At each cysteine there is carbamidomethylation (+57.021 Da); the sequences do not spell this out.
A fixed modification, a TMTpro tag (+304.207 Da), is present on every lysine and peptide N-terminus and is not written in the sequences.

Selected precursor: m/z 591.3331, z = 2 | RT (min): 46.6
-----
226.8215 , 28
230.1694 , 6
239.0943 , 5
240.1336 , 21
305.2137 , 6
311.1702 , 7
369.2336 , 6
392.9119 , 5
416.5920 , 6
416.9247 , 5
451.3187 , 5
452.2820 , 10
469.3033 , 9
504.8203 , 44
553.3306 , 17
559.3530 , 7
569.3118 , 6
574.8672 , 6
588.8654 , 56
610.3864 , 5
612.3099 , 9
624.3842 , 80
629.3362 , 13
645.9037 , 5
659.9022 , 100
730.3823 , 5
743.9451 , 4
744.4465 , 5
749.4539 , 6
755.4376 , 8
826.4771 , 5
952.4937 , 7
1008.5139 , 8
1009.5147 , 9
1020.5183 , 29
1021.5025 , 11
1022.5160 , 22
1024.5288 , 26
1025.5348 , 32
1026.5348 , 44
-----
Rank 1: FTPVGSNR
ID confidence: strong, 90%
Molecular formula: C46[13C]7H85N13[15N]2O15; Error: -0.7 ppm; Matched intensity: 10%; Bonds covered: 3 of 7; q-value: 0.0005; Order taken from the database: P3-V4, G5-R8
Annotated peaks: y6 at 629.34, y7 +T at 730.38, b1 +F at 452.28, b2 +T at 553.33, b4 +PV at 749.45, y6-NH3 at 612.31, intact tag at 305.21

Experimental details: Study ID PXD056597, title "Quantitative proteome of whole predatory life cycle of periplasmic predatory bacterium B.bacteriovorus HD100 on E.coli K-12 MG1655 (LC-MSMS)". The sample was taken from Bdellovibrio bacteriovorus HD100. Conditions of this sample: strain: HD100 and K-12 MG1655; material: cell pellet; genotype: wild type; medium: Ca/HEPES buffer. The protease here was trypsin. The instrument was Orbitrap Fusion Lumos.